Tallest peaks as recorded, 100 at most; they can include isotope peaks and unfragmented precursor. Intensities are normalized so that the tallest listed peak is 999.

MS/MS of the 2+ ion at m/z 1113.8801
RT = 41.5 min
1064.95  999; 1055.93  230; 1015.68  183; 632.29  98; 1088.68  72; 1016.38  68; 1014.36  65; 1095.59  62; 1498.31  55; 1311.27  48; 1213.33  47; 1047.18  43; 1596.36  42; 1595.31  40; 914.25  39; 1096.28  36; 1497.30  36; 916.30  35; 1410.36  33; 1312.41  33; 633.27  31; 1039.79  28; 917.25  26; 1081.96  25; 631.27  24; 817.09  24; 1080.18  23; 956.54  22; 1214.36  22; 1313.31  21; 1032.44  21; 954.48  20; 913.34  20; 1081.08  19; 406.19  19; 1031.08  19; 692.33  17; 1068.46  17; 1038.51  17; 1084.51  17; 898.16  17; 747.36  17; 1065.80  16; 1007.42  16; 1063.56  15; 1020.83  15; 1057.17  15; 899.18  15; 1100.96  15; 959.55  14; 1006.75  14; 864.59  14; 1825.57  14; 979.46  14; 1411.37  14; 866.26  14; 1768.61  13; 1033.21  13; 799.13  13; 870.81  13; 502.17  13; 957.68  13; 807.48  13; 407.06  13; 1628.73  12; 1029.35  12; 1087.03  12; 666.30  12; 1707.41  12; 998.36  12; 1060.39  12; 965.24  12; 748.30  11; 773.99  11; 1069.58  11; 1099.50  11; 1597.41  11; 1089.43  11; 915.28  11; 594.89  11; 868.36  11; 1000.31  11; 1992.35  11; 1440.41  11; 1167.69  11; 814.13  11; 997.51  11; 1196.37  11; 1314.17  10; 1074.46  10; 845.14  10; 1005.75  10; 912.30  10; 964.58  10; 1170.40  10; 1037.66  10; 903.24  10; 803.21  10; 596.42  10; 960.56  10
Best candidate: AGEEDEGEVDS(+79.97)DS(+79.97)DPETSAK [firm, 99%]
Molecular formula: C80H125N21O49P2; Theoretical neutral mass: 2225.7410 Da; Order not shown by the fragments: A1-E6, G7-E8, D10-D12, S13-D14, P15-K20
Identified fragments:
1064.95 p-H3PO4 2+
632.29 y6
1014.36 b10-NH3
1311.27 y11
1213.33 y11-H3PO4
1595.31 b14
914.25 y8
1497.30 b14-H3PO4
916.30 b9
1410.36 y12
1312.41 y12-H3PO4
633.27 y6 M+1
917.25 b9 M+1
631.27 b6
817.09 b8
1214.36 y11-H3PO4 M+1
1313.31 b12
1411.37 y12 M+1
915.28 y8 M+1
1314.17 b12 M+1

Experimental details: Species: Mus musculus. Sample details: material: hippocampus; time: 9 months of age; extract: TiO2-enriched phosphopeptides. Digestion was done with trypsin. Mass spectrometer LTQ Orbitrap Elite, fragmentation CID. MS2 resolution: low (0.5 m/z tolerance).